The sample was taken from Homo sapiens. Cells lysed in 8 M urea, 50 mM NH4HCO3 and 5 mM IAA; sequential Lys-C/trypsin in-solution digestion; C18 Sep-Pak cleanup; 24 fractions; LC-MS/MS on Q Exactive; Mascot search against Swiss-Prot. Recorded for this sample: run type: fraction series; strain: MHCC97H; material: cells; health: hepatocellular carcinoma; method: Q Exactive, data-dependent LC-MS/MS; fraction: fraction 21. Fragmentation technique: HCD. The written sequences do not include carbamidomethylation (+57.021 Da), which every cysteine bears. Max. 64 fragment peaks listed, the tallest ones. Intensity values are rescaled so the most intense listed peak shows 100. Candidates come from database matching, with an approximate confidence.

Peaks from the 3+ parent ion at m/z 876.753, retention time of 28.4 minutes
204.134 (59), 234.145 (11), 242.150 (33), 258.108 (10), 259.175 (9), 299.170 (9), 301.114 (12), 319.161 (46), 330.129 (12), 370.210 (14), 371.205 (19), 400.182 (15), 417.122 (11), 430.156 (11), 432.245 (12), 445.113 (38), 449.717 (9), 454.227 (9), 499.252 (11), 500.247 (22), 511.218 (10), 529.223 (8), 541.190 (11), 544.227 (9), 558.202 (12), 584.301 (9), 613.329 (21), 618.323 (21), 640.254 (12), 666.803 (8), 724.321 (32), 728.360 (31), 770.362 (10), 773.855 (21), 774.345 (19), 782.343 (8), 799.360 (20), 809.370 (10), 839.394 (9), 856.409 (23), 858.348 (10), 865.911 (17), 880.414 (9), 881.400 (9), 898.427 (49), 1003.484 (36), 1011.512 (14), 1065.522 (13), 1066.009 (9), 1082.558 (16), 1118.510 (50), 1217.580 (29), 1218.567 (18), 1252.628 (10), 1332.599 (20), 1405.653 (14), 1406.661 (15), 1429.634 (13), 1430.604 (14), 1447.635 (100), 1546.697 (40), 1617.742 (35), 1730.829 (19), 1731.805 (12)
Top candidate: AGLQEGDQVLAVN[Deamidated]DVDFQDIEHSK
Assignment confidence: confident, 99%
Other candidates: nothing close
Formula: C112H174N30O43 | Share of listed intensity explained: 67% | Bonds covered: 18 of 23 | Protein match: PDZ domain-containing protein 11 (PDZD11, Q5EBL8) | Neutral mass: 2627.237 Da | Order not fixed by the main ion series: A1-L3, G6-Q8, S23-K24
Ion assignments: 1447.635 (y12), 1118.510 (y9), 898.427 (b9), 1546.697 (y13), 1003.484 (y8), 1617.742 (y14), 242.150 (b3), 724.321 (y12++), 728.360 (y6), 1217.580 (y10), 856.409 (y7), 500.247 (y4), 613.329 (y5), 773.855 (y13++), 799.360 (b8), 1332.599 (y11), 1730.829 (y15), 371.205 (y3), 865.911 (y15++), 1082.558 (b11), 400.182 (internal GDQV), 1011.512 (b10), 370.210 (b4), 1430.604 (y12-NH3), 1429.634 (y12-H2O), 301.114 (internal GDQ), 330.129 (internal VN[Deamidated]D), 430.156 (internal QEGD), 234.145 (y2), 499.252 (b5), 258.108 (internal QE), 809.370 (y14++), 881.400 (b9-NH3), 299.170 (internal GLQ), 880.414 (b9-H2O), 839.394 (y7-NH3), 782.343 (b8-NH3), 666.803 (y11++)